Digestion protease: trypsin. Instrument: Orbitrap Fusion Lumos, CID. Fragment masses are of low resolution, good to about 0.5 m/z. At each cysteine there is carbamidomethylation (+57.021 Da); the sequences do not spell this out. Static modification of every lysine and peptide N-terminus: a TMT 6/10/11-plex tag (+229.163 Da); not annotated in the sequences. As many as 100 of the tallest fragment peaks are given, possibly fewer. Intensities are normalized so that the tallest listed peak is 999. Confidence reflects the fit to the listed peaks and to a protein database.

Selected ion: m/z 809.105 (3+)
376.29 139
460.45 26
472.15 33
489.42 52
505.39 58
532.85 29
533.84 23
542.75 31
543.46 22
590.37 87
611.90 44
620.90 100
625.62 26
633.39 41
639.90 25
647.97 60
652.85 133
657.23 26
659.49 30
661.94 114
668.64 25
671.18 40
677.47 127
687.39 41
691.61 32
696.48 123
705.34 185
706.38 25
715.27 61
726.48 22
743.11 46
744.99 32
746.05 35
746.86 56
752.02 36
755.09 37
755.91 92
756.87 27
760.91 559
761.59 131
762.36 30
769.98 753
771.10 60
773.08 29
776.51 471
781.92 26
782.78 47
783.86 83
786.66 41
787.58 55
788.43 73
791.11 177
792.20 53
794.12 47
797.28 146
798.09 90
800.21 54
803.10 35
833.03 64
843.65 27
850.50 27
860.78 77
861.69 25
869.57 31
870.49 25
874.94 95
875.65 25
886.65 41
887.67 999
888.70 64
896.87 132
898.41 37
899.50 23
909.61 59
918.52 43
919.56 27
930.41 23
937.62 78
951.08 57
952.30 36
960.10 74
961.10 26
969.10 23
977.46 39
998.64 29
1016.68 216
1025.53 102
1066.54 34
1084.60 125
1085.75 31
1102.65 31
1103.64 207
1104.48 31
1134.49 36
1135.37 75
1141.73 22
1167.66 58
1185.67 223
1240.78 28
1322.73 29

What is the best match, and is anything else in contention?
1. LETNYSFTHSEPLSTIK 99%

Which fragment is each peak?
376.29 [y1], 489.42 [y2], 590.37 [y3], 677.47 [y4], 887.67 [y6], 1016.68 [y7], 1103.64 [y8], 1240.78 [y9], 620.90 [y9^2], 744.99 [y11^2], 788.43 [y12^2], 687.39 [b4], 850.50 [b5], 1084.60 [b7], 1185.67 [b8], 1322.73 [b9], 661.94 [b9^2], 705.34 [b10^2], 769.98 [b11^2], 874.94 [b13^2], 1025.53 [b16^2], 869.57 [y6-H2O], 998.64 [y7-H2O], 1066.54 [b7-H2O], 652.85 [b9-H2O^2], 696.48 [b10-H2O^2], 760.91 [b11-H2O^2], 888.70 [y6 13C], 1085.75 [b7 13C], 1104.48 [y8 13C]